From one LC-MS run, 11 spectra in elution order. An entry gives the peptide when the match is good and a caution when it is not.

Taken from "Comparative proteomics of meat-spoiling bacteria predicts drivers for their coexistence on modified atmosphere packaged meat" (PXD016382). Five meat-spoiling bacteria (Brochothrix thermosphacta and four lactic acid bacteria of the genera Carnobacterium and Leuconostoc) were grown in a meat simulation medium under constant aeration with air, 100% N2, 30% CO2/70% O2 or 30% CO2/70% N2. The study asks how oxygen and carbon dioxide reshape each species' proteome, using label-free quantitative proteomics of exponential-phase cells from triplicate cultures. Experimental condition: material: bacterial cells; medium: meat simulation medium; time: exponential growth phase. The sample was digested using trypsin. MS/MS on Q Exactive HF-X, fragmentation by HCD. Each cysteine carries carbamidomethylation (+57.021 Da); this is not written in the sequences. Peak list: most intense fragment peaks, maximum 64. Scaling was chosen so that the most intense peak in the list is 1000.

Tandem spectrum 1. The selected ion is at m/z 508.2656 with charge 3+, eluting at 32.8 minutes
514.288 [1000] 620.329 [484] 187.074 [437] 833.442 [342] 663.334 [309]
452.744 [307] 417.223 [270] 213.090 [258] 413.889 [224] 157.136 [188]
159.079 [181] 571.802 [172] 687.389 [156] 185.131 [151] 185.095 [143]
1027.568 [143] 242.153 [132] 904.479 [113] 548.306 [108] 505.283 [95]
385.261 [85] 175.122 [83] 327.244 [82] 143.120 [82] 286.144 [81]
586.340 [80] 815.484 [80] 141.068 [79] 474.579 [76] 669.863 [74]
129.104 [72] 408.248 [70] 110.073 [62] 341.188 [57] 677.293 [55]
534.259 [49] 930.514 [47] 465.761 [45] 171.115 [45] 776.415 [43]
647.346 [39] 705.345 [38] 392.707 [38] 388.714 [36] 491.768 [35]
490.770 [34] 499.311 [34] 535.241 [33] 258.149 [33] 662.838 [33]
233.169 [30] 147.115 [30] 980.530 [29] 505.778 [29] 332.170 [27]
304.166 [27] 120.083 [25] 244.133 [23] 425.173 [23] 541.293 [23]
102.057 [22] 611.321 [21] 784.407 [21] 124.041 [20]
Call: TPDQTPVHITEER - 90%
Theoretical neutral mass: 1521.7423 Da
Precursor error: +21.4 ppm
Species: Brochothrix thermosphacta
Precursor neutral mass: 1521.775 Da
What each peak is:
175.122,y1
286.144,a3
474.579,y12+++
110.073,imm. H
534.259,y4
171.115,a2
647.346,y5
392.707,y6++
490.770,y8++
662.838,y11++
980.530,y8
304.166,y2
425.173,b4-NH3
541.293,y9++
102.057,imm. E
784.407,y6

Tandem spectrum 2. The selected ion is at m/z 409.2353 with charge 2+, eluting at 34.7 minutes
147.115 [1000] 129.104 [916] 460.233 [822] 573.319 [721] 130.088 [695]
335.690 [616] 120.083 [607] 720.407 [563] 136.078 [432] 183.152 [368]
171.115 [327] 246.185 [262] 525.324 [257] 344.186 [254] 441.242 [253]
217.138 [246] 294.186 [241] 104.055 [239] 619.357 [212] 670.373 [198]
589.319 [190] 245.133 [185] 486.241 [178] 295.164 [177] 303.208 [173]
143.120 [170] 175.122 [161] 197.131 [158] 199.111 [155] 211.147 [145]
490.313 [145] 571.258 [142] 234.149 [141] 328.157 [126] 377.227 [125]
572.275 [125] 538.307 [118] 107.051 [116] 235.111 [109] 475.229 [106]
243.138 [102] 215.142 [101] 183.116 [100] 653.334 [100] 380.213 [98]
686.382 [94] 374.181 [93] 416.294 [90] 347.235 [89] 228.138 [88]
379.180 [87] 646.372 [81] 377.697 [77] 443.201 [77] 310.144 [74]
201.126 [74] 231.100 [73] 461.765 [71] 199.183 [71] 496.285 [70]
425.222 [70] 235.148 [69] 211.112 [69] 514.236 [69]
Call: PTELMVK - 99%
Theoretical neutral mass: 816.4415 Da
Precursor error: +17.7 ppm
Precursor neutral mass: 816.456 Da
What each peak is:
147.115,y1
129.104,y1-H2O
130.088,y1-NH3
720.407,y6
171.115,a2
246.185,y2
344.186,internal-TEL
441.242,b4
104.055,imm. M
619.357,y5
199.111,b2
490.313,y4
328.157,b3
377.227,y3
475.229,internal-TELM
374.181,internal-ELM
310.144,b3-H2O

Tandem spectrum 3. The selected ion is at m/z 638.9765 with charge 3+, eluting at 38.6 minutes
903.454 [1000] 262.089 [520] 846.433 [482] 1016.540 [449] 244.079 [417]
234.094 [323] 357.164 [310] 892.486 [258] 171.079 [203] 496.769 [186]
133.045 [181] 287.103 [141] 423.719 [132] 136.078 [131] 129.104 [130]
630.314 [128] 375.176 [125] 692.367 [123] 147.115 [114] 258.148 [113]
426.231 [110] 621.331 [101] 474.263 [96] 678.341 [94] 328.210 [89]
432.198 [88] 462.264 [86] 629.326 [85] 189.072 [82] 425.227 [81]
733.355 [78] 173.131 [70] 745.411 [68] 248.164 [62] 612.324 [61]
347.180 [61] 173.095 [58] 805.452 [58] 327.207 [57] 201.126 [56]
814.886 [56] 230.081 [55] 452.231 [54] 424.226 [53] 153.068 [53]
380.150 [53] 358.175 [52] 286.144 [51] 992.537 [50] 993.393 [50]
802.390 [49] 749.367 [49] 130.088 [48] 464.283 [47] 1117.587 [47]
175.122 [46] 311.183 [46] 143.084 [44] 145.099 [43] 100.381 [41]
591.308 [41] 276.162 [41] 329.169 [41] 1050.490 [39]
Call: N(+0.98)GIYSQTVQYM(+15.99)HSNVR selected as M+1 - 45% / something unlisted - 55%
Precursor neutral mass: 1913.908 Da (M+1 peak)
What each peak is:
136.078,imm. Y
258.148,a3
733.355,y12++
612.324,y5
814.886,y13++
286.144,b3
175.122,y1
1050.490,y8

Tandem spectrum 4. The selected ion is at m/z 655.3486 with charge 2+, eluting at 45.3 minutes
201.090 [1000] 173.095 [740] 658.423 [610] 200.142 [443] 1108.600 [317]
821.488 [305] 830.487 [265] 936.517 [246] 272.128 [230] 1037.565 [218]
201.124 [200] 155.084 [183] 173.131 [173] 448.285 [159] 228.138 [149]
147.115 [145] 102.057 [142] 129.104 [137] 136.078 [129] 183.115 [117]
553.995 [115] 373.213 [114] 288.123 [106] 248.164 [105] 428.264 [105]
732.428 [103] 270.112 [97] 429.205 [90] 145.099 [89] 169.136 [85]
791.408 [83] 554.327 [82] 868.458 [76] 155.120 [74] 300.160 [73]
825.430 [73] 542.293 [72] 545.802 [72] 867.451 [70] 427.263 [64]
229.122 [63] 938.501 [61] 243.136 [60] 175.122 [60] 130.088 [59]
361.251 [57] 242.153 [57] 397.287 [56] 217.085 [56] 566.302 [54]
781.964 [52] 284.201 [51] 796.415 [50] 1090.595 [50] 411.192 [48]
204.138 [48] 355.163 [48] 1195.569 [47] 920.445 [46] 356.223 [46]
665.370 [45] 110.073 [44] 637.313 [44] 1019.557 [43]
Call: AEATDYPLSLTK selected as M+1 - 99%
Theoretical neutral mass: 1307.6609 Da
Precursor neutral mass: 1308.683 Da (M+1 peak)
What each peak is:
201.090,b2
173.095,a2
658.423,y6
1108.600,y10
821.488,y7
936.517,y8
272.128,b3
1037.565,y9
448.285,y4
147.115,y1
102.057,imm. E
129.104,y1-H2O
136.078,imm. Y
288.123,internal-ATD
248.164,y2
270.112,internal-ATD-H2O
545.802,y10-H2O++
130.088,y1-NH3
361.251,y3
217.085,internal-TD
1090.595,y10-H2O
355.163,b4-H2O
1019.557,y9-H2O

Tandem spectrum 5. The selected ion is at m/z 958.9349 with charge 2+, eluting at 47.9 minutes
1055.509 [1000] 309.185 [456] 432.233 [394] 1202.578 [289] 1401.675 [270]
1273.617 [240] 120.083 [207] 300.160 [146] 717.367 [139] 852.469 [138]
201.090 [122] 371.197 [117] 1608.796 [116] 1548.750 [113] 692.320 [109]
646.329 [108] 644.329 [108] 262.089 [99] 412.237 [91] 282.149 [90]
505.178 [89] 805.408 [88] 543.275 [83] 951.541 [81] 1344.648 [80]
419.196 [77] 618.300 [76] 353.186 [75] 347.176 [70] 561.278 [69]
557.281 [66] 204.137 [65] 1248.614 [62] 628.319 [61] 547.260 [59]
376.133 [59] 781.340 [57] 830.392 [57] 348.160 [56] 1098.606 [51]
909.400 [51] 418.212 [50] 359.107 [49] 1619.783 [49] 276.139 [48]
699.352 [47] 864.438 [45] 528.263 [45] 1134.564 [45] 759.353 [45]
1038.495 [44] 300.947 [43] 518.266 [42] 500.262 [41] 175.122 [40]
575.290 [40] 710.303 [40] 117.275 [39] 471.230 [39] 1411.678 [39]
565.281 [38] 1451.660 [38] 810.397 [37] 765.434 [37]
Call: M(+15.99)NNEYNSEIIMEPMGK selected as M+1 - 99%
Theoretical neutral mass: 1914.8162 Da
Species: Brochothrix thermosphacta
Precursor neutral mass: 1915.855 Da (M+1 peak)
What each peak is:
432.233,y4
692.320,y6
262.089,b2
505.178,b4
805.408,y7
561.278,y5
204.137,y2
1248.614,y11
376.133,b3
359.107,b3-NH3
1134.564,y10
1411.678,y12

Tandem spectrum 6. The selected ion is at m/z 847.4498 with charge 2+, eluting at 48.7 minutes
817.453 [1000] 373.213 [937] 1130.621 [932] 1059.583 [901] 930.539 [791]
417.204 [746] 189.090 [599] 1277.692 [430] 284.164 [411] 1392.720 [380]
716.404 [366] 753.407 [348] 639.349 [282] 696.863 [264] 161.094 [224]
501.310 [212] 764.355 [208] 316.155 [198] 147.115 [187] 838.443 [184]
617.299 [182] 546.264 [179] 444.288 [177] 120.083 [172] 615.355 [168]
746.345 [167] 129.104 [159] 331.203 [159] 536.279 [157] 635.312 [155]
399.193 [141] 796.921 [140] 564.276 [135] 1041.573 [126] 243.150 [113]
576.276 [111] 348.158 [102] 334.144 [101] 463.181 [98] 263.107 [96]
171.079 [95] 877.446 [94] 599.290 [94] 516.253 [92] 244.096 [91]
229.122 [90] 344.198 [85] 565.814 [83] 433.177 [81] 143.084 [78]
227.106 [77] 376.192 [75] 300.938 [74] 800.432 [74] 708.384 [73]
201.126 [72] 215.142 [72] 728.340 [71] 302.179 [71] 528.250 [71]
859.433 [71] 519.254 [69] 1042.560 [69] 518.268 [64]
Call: TSLDFAEITTNKPEK - 99%
Theoretical neutral mass: 1692.8570 Da
Precursor error: +16.5 ppm
Species: Brochothrix thermosphacta
Precursor neutral mass: 1692.885 Da
What each peak is:
817.453,y7
373.213,y3
1130.621,y10
1059.583,y9
930.539,y8
417.204,b4
189.090,b2
1277.692,y11
284.164,b3-H2O
1392.720,y12
716.404,y6
753.407,y13++
639.349,y11++
696.863,y12++
161.094,a2
501.310,y4
764.355,b7
316.155,internal-SLD
147.115,y1
838.443,precursor-H2O++
617.299,b6-H2O
546.264,b5-H2O
120.083,imm. F
615.355,y5
746.345,b7-H2O
129.104,y1-H2O
536.279,a5
635.312,b6
399.193,b4-H2O
796.921,y14++
564.276,b5
1041.573,y9-H2O
243.150,internal-NK
348.158,internal-FAE
334.144,internal-DFA
263.107,internal-DF
171.079,b2-H2O
877.446,b8
229.122,internal-LD
344.198,internal-TNK
565.814,y10++
227.106,internal-PE
376.192,internal-LDF
800.432,y7-NH3
201.126,internal-SL
215.142,internal-IT
302.179,b3
859.433,b8-H2O
1042.560,y9-NH3

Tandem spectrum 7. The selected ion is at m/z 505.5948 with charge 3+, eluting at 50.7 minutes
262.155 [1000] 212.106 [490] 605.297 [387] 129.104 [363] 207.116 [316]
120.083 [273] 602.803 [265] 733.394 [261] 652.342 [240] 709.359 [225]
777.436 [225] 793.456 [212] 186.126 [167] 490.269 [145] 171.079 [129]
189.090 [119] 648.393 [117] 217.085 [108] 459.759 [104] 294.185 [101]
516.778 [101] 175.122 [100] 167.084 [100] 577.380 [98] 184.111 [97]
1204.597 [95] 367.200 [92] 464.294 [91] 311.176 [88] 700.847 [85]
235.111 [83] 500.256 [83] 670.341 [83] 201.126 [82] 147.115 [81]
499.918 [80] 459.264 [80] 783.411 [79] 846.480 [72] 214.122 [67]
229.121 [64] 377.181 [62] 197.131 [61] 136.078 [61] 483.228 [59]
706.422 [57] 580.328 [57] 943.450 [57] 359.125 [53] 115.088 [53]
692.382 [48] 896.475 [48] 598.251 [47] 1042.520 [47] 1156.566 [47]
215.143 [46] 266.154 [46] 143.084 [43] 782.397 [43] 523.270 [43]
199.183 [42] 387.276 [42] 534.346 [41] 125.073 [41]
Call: PNVGDDALKDLDSR - 99%
Theoretical neutral mass: 1513.7372 Da
Precursor error: +16.7 ppm
Species: Brochothrix thermosphacta
Precursor neutral mass: 1513.763 Da
What each peak is:
262.155,y2
212.106,b2
605.297,y5
602.803,y11++
733.394,y6
652.342,y12++
709.359,y13++
186.126,internal-NV-CO
490.269,y4
516.778,y9++
175.122,y1
184.111,a2
1204.597,y11
367.200,y6++
311.176,b3
700.847,y13-NH3++
500.256,precursor-NH3+++ isotope
201.126,internal-DL-CO
499.918,precursor-NH3+++
459.264,y8++
846.480,y7
214.122,internal-NV
229.121,internal-DL
377.181,y3
483.228,b5
359.125,internal-GDDA
598.251,b6

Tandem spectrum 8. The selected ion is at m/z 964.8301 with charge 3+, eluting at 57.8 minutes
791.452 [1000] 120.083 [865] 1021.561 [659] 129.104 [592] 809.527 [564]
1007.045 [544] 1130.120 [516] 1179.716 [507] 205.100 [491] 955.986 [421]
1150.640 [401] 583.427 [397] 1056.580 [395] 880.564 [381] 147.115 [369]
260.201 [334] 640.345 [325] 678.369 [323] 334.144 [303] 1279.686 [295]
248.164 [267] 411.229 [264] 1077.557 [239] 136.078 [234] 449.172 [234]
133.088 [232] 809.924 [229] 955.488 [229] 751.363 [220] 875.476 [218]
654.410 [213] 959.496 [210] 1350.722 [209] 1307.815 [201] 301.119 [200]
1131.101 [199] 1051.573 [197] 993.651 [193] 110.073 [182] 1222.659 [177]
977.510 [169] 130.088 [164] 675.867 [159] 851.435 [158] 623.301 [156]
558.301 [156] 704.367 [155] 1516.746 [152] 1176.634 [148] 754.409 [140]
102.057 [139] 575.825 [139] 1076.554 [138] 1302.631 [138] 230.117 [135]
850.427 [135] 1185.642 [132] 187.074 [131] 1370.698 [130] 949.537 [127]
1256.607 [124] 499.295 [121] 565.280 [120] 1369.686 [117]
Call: FGEN(+0.98)GQFVDDDNFVKGEIAPEPLIIK - 95%
Theoretical neutral mass: 2891.4229 Da
Precursor error: +15.7 ppm
Species: Brochothrix thermosphacta
Precursor neutral mass: 2891.468 Da
What each peak is:
120.083,imm. F
129.104,y1-H2O
809.527,y7
1007.045,y18++
1130.120,y20++
1179.716,y11
205.100,b2
583.427,y5
1056.580,y19++
880.564,y8
147.115,y1
260.201,y2
334.144,b3
411.229,internal-EIAP
449.172,b4
654.410,y12++
1307.815,y12
301.119,internal-N(+0.98)GQ
993.651,y9
1222.659,y22++
130.088,y1-NH3
102.057,imm. E
1185.642,y21-NH3++
949.537,y17++

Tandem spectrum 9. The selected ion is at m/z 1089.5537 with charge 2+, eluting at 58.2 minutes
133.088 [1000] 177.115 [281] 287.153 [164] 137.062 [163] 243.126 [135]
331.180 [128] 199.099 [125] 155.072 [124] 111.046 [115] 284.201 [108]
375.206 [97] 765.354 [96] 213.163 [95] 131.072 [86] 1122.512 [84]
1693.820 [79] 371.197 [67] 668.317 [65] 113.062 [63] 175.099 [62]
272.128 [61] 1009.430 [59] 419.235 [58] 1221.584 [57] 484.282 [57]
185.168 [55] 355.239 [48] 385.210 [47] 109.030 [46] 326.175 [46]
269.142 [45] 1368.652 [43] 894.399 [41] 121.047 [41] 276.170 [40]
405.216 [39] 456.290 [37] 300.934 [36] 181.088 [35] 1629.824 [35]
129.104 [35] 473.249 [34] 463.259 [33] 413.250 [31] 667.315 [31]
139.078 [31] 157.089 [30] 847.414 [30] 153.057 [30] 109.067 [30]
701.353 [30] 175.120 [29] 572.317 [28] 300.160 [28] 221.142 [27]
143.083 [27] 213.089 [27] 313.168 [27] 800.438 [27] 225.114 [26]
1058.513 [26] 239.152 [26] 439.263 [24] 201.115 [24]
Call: VLAAEPDLFVLDEPTTGM(+15.99)DK selected as M+1 - 98%
Theoretical neutral mass: 2176.0610 Da
Precursor neutral mass: 2177.093 Da (M+1 peak)
What each peak is:
284.201,b3
765.354,y7
213.163,b2
1122.512,y10
1693.820,y15
1009.430,y9
1221.584,y11
484.282,b5
185.168,a2
355.239,b4
1368.652,y12
894.399,y8
456.290,a5
1629.824,y15-CH4SO
129.104,y1-H2O
847.414,y15++
701.353,y7-CH4SO
1058.513,y10-CH4SO

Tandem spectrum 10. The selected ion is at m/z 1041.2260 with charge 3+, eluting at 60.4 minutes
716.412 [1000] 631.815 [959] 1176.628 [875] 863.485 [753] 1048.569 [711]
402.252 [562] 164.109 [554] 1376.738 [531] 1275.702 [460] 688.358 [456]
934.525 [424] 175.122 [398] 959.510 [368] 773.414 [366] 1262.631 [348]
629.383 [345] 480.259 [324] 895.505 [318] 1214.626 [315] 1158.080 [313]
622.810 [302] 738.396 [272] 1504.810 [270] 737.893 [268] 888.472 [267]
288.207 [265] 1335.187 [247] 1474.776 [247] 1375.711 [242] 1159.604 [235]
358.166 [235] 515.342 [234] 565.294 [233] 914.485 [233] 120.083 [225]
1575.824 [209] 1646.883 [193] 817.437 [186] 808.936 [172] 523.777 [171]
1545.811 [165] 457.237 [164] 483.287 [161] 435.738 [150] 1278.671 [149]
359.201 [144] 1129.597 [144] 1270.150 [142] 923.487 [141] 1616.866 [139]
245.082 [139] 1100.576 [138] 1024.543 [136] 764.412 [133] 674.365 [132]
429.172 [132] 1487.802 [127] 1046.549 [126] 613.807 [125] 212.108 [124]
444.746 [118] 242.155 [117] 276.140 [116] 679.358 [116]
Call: RM(+15.99)PTTLTAASTDIVAAQTVQNAFSNLNLR selected as M+1 - 95%
Theoretical neutral mass: 3119.6033 Da
Species: Brochothrix thermosphacta
Precursor neutral mass: 3120.656 Da (M+1 peak)
What each peak is:
716.412,y6
631.815,b12++
1176.628,y10
863.485,y7
1048.569,y9
402.252,y3
1376.738,y12
1275.702,y11
688.358,b13++
934.525,y8
175.122,y1
959.510,b9
773.414,b15++
1262.631,b12
629.383,y5
480.259,b9++
622.810,b12-H2O++
738.396,b14++ isotope
1504.810,y13
737.893,b14++
888.472,b8
288.207,y2
1474.776,b14
1375.711,b13
1159.604,y10-NH3
515.342,y4
565.294,b11-H2O++
914.485,b18-H2O++
120.083,imm. F
1646.883,y15
817.437,b7
808.936,b16++
523.777,b10++
1545.811,b15
435.738,b8-H2O++
1129.597,b22++
923.487,b18++
1616.866,b16
764.412,b15-H2O++
1046.549,b10
444.746,b8++
242.155,internal-VAA
679.358,b13-H2O++

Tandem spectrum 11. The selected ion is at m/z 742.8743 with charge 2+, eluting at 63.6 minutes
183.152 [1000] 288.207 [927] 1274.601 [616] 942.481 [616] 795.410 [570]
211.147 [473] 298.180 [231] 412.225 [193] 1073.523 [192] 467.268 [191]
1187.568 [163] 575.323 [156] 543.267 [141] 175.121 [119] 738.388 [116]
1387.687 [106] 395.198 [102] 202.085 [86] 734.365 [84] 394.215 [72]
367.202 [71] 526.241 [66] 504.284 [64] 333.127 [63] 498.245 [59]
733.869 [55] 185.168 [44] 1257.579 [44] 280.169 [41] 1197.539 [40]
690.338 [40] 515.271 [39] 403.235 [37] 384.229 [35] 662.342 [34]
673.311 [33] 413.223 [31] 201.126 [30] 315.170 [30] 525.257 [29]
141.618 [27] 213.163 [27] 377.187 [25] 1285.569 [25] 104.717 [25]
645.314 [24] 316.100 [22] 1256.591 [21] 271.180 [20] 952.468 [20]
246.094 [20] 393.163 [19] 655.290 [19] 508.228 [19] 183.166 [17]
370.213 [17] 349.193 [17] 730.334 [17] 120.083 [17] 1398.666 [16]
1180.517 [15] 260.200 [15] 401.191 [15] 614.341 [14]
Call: PLSNMFGYATDLR - 99%
Theoretical neutral mass: 1483.7129 Da
Precursor error: +14.2 ppm
Species: Brochothrix thermosphacta
Precursor neutral mass: 1483.734 Da
What each peak is:
183.152,a2
288.207,y2
1274.601,y11
942.481,y8
795.410,y7
211.147,b2
298.180,b3
412.225,b4
1073.523,y9
1187.568,y10
575.323,y5
543.267,b5
175.121,y1
738.388,y6
1387.687,y12
395.198,b4-NH3
202.085,internal-SN
734.365,precursor-NH3++
394.215,b4-H2O
526.241,b5-NH3
504.284,y4
333.127,internal-SNM
733.869,precursor-H2O++
1257.579,y11-NH3
280.169,b3-H2O
1197.539,b11
690.338,b6
515.271,a5
403.235,y3
384.229,a4
662.342,a6
673.311,b6-NH3
201.126,internal-LS
315.170,internal-LSN
525.257,b5-H2O
1256.591,y11-H2O
271.180,y2-NH3
246.094,internal-NM
393.163,internal-NMF
730.334,b7-NH3
120.083,imm. F
1180.517,b11-NH3